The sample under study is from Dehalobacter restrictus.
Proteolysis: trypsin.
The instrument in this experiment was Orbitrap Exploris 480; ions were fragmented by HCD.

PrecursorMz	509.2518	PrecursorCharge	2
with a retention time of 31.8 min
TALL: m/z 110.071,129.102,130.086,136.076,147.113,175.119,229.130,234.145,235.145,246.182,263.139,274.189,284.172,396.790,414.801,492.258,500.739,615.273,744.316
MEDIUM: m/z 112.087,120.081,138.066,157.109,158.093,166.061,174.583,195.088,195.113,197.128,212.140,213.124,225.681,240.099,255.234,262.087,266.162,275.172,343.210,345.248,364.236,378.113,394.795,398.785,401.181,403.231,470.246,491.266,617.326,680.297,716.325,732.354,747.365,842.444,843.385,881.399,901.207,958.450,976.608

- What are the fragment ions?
  y(1) +R = 175.119, y(2) +V = 274.189, y(3) +E = 403.231, y(5) +VD = 617.326, y(6) +D = 732.354, b(3) +RED = 401.181, b(5) +VD = 615.273, b(6) +E = 744.316, b(7) +V = 843.385, y(1)-H2O = 157.109, y(1)-NH3 = 158.093, a(6) = 716.325, precursor-NH3^2 = 500.739, imm(R-NH3) = 112.087

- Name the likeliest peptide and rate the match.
  REDVDEVR
Assignment confidence: 98%

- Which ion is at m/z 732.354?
  m/z 732.354 is labelled y(6), which refers to the last 6 residues (DVDEVR), charge 1+.

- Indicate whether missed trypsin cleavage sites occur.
  1 altogether: after R1.

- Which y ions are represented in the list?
  y1, y2, y3, y5 and y6.